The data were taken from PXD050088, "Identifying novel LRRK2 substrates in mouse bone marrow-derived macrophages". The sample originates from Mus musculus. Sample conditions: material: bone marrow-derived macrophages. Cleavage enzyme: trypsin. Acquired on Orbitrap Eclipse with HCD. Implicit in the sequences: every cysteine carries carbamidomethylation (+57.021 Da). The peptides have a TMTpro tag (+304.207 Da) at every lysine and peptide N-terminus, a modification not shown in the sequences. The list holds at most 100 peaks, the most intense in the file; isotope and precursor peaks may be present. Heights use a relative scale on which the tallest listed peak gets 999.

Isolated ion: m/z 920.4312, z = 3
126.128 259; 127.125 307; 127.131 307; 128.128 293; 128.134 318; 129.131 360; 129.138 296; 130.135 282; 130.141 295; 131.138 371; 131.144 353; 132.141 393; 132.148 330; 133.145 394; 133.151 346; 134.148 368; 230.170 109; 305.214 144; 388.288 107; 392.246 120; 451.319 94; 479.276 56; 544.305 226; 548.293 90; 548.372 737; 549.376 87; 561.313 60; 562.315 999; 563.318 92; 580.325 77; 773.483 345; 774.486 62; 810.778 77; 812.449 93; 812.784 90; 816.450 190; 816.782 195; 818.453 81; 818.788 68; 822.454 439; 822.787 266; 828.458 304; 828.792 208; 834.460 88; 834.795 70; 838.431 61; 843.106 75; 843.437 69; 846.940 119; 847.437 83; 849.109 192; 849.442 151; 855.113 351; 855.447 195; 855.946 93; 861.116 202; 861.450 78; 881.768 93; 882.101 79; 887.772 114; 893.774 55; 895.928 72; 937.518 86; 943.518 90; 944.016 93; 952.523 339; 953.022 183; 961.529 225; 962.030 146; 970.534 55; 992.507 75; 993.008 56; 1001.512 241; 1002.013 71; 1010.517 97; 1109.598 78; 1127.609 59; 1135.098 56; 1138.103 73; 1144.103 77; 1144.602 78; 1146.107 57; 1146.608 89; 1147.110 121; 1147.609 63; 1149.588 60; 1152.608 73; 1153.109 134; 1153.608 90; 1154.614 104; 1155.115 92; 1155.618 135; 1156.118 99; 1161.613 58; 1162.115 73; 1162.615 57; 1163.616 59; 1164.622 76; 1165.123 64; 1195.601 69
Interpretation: SST[+79.9663]PPRQS[+79.9663]PSRSSS[+79.9663]PQPK
Confidence: likely
Next best: -
Neutral mass: 2758.272 Da
Peak annotations: reporter = 126.128, reporter = 127.125, reporter = 127.131, reporter = 128.128, reporter = 128.134, reporter = 129.131, reporter = 129.138, reporter = 130.135, reporter = 130.141, reporter = 131.138, reporter = 131.144, reporter = 132.141, reporter = 132.148, reporter = 133.145, reporter = 133.151, reporter = 134.148, intact tag = 305.214, b1 = 392.246, y1 = 451.319, b2 = 479.276, y2 = 548.372, y2 isotope = 549.376, b3-H3PO4 = 562.315, b3-H3PO4 isotope = 563.318, y4 = 773.483, y4 isotope = 774.486, precursor-H3PO4^3 = 887.772, y15-H3PO4^2 = 1001.512, y15-H3PO4^2 isotope = 1002.013